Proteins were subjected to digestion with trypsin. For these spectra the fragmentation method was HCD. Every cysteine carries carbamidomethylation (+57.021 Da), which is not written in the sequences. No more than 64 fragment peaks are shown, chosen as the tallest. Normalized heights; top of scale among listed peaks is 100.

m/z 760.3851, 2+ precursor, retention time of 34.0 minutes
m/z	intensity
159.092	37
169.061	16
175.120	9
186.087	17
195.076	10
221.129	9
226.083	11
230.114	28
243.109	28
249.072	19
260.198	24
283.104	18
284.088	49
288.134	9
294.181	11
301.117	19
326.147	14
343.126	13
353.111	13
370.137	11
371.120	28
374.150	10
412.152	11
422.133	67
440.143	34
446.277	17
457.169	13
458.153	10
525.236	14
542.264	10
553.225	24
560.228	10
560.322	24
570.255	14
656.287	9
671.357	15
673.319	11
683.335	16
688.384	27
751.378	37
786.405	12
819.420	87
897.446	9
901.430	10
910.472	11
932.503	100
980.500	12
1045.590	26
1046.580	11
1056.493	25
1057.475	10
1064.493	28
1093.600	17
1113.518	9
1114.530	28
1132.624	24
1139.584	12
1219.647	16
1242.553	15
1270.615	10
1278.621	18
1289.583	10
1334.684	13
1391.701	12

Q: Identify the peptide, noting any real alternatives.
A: QGDSSIIMQNWIK [firm, 99%]

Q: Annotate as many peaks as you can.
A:
- imm W, 159.092
- b2-NH3, 169.061
- b2, 186.087
- int. QN, 243.109
- y2, 260.198
- b3-H2O, 283.104
- b3-NH3, 284.088
- b3, 301.117
- b4-H2O, 370.137
- b4-NH3, 371.120
- int. MQN, 374.150
- y3, 446.277
- b5-H2O, 457.169
- b5-NH3, 458.153
- int. MQNW, 560.228
- y4, 560.322
- b6-H2O, 570.255
- y5-NH3, 671.357
- b7-H2O, 683.335
- y5, 688.384
- precursor-H2O 2+, 751.378
- y6, 819.420
- y7, 932.503
- y8, 1045.590
- b10-NH3, 1057.475
- y9, 1132.624
- y10, 1219.647
- b11-H2O, 1242.553
- y11, 1334.684
- y12, 1391.701

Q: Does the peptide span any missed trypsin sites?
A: None present.

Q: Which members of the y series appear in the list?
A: y2, y3, y4, y5, y6, y7, y8, y9, y10, y11 and y12.